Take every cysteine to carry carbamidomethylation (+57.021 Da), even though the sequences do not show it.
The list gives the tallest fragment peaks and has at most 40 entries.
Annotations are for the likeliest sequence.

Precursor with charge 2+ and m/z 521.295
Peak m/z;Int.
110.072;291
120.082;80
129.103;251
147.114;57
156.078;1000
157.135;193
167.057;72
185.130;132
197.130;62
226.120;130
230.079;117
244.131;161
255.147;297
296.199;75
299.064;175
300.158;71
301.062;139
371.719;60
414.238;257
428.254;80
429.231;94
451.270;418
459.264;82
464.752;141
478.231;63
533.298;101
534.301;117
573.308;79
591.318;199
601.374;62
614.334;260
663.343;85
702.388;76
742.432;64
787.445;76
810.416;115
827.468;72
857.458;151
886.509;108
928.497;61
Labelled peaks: 156.08 is y1; 255.15 is y2; 451.27 is y4; 614.33 is y5; 742.43 is y6; 371.72 is y6++; 857.46 is y7; 429.23 is y7++; 928.50 is y8; 464.75 is y8++; 185.13 is b2; 300.16 is b3; 428.25 is b4; 591.32 is b5; 787.45 is b7; 886.51 is b8; 573.31 is b5-H2O; 157.14 is a2; 197.13 is internal PV; 244.13 is internal DK; 296.20 is internal PVV; 459.26 is internal YPVV; 478.23 is internal ADKY; 110.07 is immonium H
Rank 1: LADKYPVVH, 99%
Modified residues: none; Formula: C49H76N12O13; Monoisotopic mass: 1040.5655 Da; Explained intensity: 69%; Cleavages seen: 7 of 8; Species: Homo sapiens; Order not fixed by the main ion series: P6-V7

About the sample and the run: The material is from Homo sapiens. How were the ions fragmented? By HCD.